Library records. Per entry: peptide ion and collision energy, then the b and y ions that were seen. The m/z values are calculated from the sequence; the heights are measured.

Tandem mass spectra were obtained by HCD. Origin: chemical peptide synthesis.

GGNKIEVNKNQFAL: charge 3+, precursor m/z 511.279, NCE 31
<115.050, 0.050>[b2] <132.102, 0.890>[y1] <203.139, 0.430>[y2] <229.093, 0.050>[b3] <300.161, 0.070>[b6(2+)]
<349.695, 0.020>[b7(2+)] <350.207, 0.020>[y3] <357.188, 0.200>[b4] <467.261, 0.020>[y8(2+)] <470.272, 0.350>[b5]
<470.764, 0.040>[b9(2+)] <527.786, 0.140>[b10(2+)] <591.815, 1.000>[b11(2+)] <592.309, 0.560>[y5] <599.315, 0.620>[b6]
<665.349, 0.220>[b12(2+)] <698.383, 0.370>[b7] <700.868, 0.130>[b13(2+)] <720.404, 0.070>[y6] <812.426, 0.140>[b8]
<834.447, 0.090>[y7] <940.521, 0.050>[b9] <1054.564, 0.030>[b10]

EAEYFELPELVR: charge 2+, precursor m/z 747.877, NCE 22
<175.119, 0.060>[y1] <201.087, 0.090>[b2] <274.187, 0.040>[y2] <330.130, 0.290>[b3] <387.271, 0.030>[y3]
<493.193, 0.130>[b4] <501.785, 0.030>[y8(2+)] <516.314, 0.020>[y4] <583.316, 0.050>[y9(2+)] <613.367, 1.000>[y5]
<640.261, 0.150>[b5] <647.838, 0.060>[y10(2+)] <726.451, 0.400>[y6] <769.304, 0.130>[b6] <855.493, 0.520>[y7]
<882.388, 0.170>[b7] <1002.562, 0.460>[y8] <1165.625, 0.210>[y9] <1294.668, 0.040>[y10] <1320.636, 0.010>[b11]

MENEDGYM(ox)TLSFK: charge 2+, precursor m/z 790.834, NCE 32
<147.113, 0.350>[y1] <261.090, 1.000>[b2] <294.181, 0.370>[y2] <375.133, 0.380>[b3] <381.213, 0.860>[y3]
<494.297, 0.370>[y4] <504.176, 0.050>[b4] <595.345, 0.460>[y5] <742.380, 0.400>[y6] <905.444, 0.130>[y7]
<962.465, 0.550>[y8] <1077.492, 0.590>[y9] <1206.535, 0.240>[y10] <1320.578, 0.400>[y11] <1449.620, 0.050>[y12]

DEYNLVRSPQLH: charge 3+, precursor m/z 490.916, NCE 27
<156.077, 0.230>[y1] <245.077, 0.230>[b2] <269.161, 0.040>[y2] <369.206, 0.070>[y6(2+)] <408.140, 0.010>[b3]
<418.741, 0.140>[y7(2+)] <475.283, 0.120>[y8(2+)] <494.272, 0.030>[y4] <532.304, 0.360>[y9(2+)] <581.304, 0.030>[y5]
<613.836, 1.000>[y10(2+)] <678.357, 0.030>[y11(2+)] <737.405, 0.020>[y6] <836.474, 0.030>[y7] <949.558, 0.010>[y8]

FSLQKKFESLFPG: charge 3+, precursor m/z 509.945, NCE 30
<173.092, 1.000>[y2] <235.108, 0.100>[b2] <320.160, 0.020>[y3] <348.192, 0.020>[b3] <476.250, 0.030>[b4]
<504.779, 0.020>[b8(2+)] <604.345, 0.010>[b5] <604.837, 0.100>[b10(2+)] <647.364, 0.020>[y11(2+)] <678.372, 0.090>[b11(2+)]
<879.509, 0.020>[b7] <1008.551, 0.070>[b8] <1208.667, 0.040>[b10]

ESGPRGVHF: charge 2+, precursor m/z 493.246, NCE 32
<166.086, 0.420>[y1] <217.082, 0.070>[b2] <303.145, 0.420>[y2] <410.707, 0.530>[b8(2+)] <428.725, 0.140>[y8(2+)]
<584.279, 0.080>[b6] <683.347, 1.000>[b7] <769.410, 0.200>[y7] <820.406, 0.220>[b8] <856.442, 0.080>[y8]

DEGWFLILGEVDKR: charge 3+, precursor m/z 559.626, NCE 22
<245.077, 0.240>[b2] <302.098, 0.050>[b3] <303.214, 0.030>[y2] <408.732, 0.030>[y7(2+)] <465.274, 0.030>[y8(2+)]
<488.178, 0.030>[b4] <521.816, 0.070>[y9(2+)] <595.351, 0.340>[y10(2+)] <688.390, 0.110>[y11(2+)] <703.373, 0.030>[y6]
<716.901, 1.000>[y12(2+)] <816.457, 0.020>[y7]

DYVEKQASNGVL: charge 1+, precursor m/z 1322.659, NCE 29
<279.098, 0.300>[b2] <378.166, 0.460>[b3] <507.209, 0.430>[b4] <635.304, 0.220>[b5] <688.362, 0.200>[y7]
<763.362, 1.000>[b6] <816.457, 0.580>[y8] <834.399, 0.990>[b7] <921.431, 0.300>[b8] <945.500, 0.240>[y9]
<1035.474, 0.280>[b9] <1044.568, 0.110>[y10] <1092.496, 0.230>[b10] <1191.564, 0.640>[b11] <1207.632, 0.210>[y11]